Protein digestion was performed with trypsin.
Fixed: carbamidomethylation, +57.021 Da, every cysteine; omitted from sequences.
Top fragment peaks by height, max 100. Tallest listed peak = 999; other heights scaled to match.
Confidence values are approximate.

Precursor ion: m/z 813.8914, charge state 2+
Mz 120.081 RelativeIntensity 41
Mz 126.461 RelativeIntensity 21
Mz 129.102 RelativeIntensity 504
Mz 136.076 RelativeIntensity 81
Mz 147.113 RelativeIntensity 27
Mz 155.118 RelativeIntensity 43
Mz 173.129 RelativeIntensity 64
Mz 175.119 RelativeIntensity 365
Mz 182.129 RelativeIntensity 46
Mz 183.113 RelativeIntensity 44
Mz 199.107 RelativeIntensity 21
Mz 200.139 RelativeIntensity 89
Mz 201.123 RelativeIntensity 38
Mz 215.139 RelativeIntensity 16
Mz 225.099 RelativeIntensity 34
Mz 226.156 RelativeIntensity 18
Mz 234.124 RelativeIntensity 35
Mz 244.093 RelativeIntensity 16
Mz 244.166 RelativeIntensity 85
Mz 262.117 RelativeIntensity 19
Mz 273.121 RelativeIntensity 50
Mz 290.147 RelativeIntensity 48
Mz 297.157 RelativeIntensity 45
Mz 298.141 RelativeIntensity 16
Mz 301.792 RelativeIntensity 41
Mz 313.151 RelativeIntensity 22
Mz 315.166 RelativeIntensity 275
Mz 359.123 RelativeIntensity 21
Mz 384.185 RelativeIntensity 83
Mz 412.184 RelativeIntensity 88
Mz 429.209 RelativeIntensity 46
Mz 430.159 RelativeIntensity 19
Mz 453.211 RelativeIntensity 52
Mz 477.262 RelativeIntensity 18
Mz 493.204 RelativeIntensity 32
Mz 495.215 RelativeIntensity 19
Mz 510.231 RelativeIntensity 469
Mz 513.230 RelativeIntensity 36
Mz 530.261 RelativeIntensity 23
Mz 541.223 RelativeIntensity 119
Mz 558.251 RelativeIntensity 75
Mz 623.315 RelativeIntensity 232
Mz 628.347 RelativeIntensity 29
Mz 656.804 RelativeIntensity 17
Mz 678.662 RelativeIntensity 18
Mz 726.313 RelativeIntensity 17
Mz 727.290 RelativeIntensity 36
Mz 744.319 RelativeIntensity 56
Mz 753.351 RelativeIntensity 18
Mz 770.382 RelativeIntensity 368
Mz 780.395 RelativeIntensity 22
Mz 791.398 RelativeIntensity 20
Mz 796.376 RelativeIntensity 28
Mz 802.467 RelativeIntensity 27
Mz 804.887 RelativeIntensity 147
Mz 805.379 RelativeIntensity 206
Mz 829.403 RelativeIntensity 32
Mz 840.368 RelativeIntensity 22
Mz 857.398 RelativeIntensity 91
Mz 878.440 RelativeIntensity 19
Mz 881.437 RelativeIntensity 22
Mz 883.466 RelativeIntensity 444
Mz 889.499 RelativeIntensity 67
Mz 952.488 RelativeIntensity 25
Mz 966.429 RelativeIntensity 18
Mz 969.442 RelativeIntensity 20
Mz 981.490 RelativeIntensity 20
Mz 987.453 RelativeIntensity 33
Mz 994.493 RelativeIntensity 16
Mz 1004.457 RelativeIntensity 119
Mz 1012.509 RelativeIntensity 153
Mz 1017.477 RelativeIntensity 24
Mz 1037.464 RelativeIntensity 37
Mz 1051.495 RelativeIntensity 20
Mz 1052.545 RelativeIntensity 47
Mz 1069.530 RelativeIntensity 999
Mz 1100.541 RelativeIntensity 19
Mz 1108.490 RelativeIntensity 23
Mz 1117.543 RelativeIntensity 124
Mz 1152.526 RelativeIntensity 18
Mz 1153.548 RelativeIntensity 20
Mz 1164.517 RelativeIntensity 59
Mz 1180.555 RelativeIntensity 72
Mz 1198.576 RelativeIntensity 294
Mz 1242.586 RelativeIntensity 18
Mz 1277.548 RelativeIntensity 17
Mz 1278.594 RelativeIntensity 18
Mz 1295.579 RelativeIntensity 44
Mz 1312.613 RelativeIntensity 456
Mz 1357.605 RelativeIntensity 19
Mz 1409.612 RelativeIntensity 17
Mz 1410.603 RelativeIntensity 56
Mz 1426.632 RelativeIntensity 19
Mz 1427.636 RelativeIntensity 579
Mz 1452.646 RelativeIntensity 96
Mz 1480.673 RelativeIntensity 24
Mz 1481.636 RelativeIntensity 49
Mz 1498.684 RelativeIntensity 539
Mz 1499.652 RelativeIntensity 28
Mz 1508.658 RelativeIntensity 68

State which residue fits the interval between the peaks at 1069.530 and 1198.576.
The gap equals 129.046 and corresponds to glutamate (E), which has a residue mass of 129.043.

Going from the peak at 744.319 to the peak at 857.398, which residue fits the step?
Gap: 113.079 | Match: leucine or isoleucine (L/I) | Residue mass: 113.084

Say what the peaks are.
120.081 Imm-F | 136.076 Imm-Y | 175.119 y1 | 182.129 b2-H2O | 183.113 b2-NH3 | 200.139 b2 | 244.093 internal NE | 273.121 y2-NH3 | 290.147 y2 | 297.157 b3-H2O | 298.141 b3-NH3 | 315.166 b3 | 412.184 b4-NH3 | 429.209 b4 | 430.159 internal ADNE | 453.211 y3 | 493.204 y4-NH3 | 510.231 y4 | 541.223 b5-NH3 | 558.251 b5 | 623.315 y5 | 656.804 y11²⁺ | 727.290 b7-NH3 | 744.319 b7 | 753.351 y6-NH3 | 770.382 y6 | 804.887 precursor-H2O²⁺ | 805.379 precursor-NH3²⁺ | 829.403 a8 | 840.368 b8-NH3 | 857.398 b8 | 883.466 y7 | 994.493 y8-H2O | 1004.457 b9 | 1012.509 y8 | 1069.530 y9 | 1117.543 b10 | 1180.555 y10-H2O | 1198.576 y10 | 1295.579 y11-NH3 | 1312.613 y11 | 1410.603 y12-NH3 | 1427.636 y12 | 1480.673 y13-H2O | 1498.684 y13

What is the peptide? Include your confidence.
KADNEGELFIGYDR
P(correct): 99%

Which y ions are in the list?
y1, y2, y3, y4, y5, y6, y7, y8, y9, y10, y11, y12 and y13.

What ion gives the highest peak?
That peak, m/z 1069.530, is y9: the last 9 residues (GELFIGYDR), charge 1+.

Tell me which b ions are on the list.
b2, b3, b4, b5, b7, b8, b9 and b10.

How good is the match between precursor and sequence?
Expected m/z 813.8916; deviation -0.2 ppm.